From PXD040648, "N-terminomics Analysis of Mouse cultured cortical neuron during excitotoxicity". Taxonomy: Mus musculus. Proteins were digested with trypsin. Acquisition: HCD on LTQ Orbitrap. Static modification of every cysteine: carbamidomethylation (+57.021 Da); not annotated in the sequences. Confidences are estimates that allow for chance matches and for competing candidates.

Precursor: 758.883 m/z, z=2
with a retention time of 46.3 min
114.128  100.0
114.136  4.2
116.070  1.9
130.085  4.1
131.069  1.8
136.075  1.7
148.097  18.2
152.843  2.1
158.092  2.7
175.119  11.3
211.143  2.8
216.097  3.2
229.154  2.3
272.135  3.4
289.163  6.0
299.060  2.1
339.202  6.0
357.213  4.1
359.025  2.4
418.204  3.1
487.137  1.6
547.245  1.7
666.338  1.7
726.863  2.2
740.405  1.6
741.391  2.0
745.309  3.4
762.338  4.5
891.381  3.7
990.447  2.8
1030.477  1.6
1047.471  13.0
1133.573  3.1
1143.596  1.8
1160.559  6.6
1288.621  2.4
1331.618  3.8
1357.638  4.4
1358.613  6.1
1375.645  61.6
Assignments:
175.119: y1
289.163: y2
418.204: y3
547.245: y4
762.338: y6
891.381: y7
990.447: y8
1047.471: y9
1160.559: y10
1288.621: y11
1375.645: y12
229.154: b2
357.213: b3
158.092: y1-NH3
272.135: y2-NH3
745.309: y6-NH3
1357.638: y12-H2O
1358.613: y12-NH3
211.143: b2-H2O
339.202: b3-H2O
114.128: a1
216.097: internal SQ
Shortlist: {"[Dimethyl]-LSQIGVENTEENR": "90%"}
Formula: C62H105N19O25
Calculated monoisotopic mass: 1515.7529 Da
Explained intensity: 82%
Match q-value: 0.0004
Organism: Mus musculus
Neutral mass: 1515.751 Da
Order not fixed by the main ion series: N8-T9